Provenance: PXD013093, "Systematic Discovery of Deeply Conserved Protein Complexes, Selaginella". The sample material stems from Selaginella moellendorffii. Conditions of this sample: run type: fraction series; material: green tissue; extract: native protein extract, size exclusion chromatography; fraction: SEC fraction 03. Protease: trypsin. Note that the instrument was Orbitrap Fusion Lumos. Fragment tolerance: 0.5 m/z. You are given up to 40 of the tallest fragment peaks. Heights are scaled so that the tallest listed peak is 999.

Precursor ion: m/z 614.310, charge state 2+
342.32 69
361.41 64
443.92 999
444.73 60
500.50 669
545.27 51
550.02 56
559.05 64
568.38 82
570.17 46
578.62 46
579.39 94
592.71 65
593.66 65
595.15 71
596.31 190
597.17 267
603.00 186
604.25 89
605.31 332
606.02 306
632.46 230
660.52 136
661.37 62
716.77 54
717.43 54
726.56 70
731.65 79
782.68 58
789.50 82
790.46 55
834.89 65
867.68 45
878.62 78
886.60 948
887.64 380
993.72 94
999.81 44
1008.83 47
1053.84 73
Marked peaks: {"y2 +WR": 361.41, "y5 +GNQ": 660.52, "y6 +E": 789.50, "y7 +P": 886.60, "y7++": 443.92, "y8 +L": 999.81, "y8++": 500.50, "b3 +LDL": 342.32, "b5 +PE": 568.38, "b8 +GNQ": 867.68, "prec-H2O++": 605.31, "y5 isotope": 661.37, "y7 isotope": 887.64}
First choice: LDLPEGNQWR (confident)
Intensity explained: 60%
Backbone bonds with an ion: 5 of 9
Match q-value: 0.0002
Protein: AAA+ ATPase domain-containing protein (SELMODRAFT_139726, D8QR57)
Location: 40-49
Protein's organism: Selaginella moellendorffii
Residues whose order the peaks leave open: L1-D2, G6-Q8, W9-R10